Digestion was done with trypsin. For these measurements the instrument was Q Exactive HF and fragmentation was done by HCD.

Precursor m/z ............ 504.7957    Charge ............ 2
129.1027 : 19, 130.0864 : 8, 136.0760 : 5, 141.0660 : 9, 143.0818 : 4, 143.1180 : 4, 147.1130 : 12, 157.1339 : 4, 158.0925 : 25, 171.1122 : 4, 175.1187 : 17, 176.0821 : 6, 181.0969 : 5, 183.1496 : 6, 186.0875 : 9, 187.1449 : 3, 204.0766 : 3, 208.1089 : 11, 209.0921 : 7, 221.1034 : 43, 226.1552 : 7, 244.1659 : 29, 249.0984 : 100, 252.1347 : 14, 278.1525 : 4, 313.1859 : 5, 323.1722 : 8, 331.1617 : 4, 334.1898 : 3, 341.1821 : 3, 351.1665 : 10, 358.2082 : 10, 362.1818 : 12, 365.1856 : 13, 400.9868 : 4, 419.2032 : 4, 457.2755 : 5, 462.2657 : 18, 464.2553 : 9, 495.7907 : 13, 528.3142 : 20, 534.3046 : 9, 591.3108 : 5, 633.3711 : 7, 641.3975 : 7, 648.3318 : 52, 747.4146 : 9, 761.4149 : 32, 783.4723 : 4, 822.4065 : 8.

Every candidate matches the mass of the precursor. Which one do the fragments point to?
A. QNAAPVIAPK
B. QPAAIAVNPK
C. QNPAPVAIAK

(B)

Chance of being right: 99%
Peak assignments: 244.1659 is y2; 528.3142 is y5; 129.1027 is y1-H2O; 495.7907 is precursor-H2O^2; 147.1130 is y1; 208.1089 is b2-H2O; 358.2082 is y3; 351.1665 is b4-NH3; 747.4146 is b8-H2O; 464.2553 is b5-NH3; 534.3046 is b6-H2O; 130.0864 is y1-NH3; 226.1552 is y2-H2O; 209.0921 is b2-NH3; 641.3975 is y6; 633.3711 is b7-H2O; 457.2755 is y4; 783.4723 is y8; 341.1821 is y3-NH3